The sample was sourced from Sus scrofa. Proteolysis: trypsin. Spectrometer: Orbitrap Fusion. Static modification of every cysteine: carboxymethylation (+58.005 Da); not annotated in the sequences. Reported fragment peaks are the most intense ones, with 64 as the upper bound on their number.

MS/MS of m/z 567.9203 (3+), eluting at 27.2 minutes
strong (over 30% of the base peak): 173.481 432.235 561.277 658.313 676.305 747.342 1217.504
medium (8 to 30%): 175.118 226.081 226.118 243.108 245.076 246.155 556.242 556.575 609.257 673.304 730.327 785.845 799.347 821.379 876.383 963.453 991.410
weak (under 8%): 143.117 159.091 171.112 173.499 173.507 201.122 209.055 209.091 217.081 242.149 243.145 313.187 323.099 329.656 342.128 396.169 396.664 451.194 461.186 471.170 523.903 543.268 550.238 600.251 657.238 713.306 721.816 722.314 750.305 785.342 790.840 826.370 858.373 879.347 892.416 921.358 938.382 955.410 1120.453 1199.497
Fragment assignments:
y1: 175.118
y2: 246.155
y3: 432.235
y4: 561.277
y5: 676.305
y6: 747.342
y7: 876.383
y8: 991.410
y9: 1120.453
y10: 1217.504
y10++: 609.257
y11++: 673.304
y12++: 730.327
b2: 243.108
b7: 826.370
b8: 955.410
y4-H2O: 543.268
y7-H2O: 858.373
y10-H2O: 1199.497
y10-H2O++: 600.251
y12-NH3++: 721.816
y13-H2O++: 785.342
y13-NH3++: 785.845
b2-NH3: 226.081
b8-NH3: 938.382
internal ED-CO: 217.081
internal NK: 243.145
internal ED: 245.076
internal PED: 342.128
internal PEDE: 471.170
internal PEDEAD: 657.238
imm W: 159.091
y12-NH3++ M+1: 722.314
Candidates:
1. NQNKPEDEADEWAR (near certain)
Mods: none; Calculated monoisotopic mass: 1700.7390 Da; Mass error: +0.0 ppm; Share of listed intensity explained: 61%; Bond coverage: 12 of 13; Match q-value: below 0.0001; Observed mass: 1700.739 Da
Likely co-fragmented peptide: VAAAYPGDVDR/2 at m/z 567.28, with b2 171.112, b3 242.149, b4 313.187, y6 658.313, y7 821.379, y8 892.416, y9 963.453